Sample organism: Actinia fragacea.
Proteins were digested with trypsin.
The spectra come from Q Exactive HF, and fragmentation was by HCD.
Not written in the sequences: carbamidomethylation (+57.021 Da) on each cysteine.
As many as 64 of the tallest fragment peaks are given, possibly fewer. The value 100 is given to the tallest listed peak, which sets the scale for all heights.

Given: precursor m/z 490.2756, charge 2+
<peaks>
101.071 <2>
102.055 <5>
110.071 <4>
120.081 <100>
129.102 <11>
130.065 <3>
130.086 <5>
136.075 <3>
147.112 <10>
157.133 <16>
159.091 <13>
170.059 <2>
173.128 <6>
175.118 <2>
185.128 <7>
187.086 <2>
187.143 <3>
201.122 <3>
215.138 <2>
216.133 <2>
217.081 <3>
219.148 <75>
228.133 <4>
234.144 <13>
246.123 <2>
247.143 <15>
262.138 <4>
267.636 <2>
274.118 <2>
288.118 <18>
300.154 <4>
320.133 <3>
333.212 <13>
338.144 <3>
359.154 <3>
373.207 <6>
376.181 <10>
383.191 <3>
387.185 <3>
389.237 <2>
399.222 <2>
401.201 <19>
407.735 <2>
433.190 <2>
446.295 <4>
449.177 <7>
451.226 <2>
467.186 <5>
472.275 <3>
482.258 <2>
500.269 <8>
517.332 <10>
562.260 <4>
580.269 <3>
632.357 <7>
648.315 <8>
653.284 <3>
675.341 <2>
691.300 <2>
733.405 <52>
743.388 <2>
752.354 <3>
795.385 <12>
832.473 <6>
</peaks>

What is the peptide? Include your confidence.
FVTDALVSK
Posterior probability: 99%

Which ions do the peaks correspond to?
120.08 is immonium F, 219.15 is a2, 733.41 is y7, 401.20 is int TDAL, 288.12 is int TDA, 157.13 is int AL-CO, 247.14 is b2, 234.14 is y2, 333.21 is y3, 129.10 is y1-H2O, 147.11 is y1, 517.33 is y5, 632.36 is y6, 185.13 is int AL, 173.13 is int VT-CO, 832.47 is y8, 130.09 is y1-NH3, 446.30 is y4, 300.15 is int DAL, 217.08 is int TD, 387.19 is int VTDA, 201.12 is int VT, 216.13 is y2-H2O, 399.22 is int DALV, 215.14 is y4-NH3^2, 407.74 is y8-H2O^2
Likely interfering peptide: EAHELESWINDK, 3+, precursor 490.90. Ions: 262.14 is y2, 338.14 is b3, 376.18 is y3, 467.19 is b4, 580.27 is b5, 675.34 is y5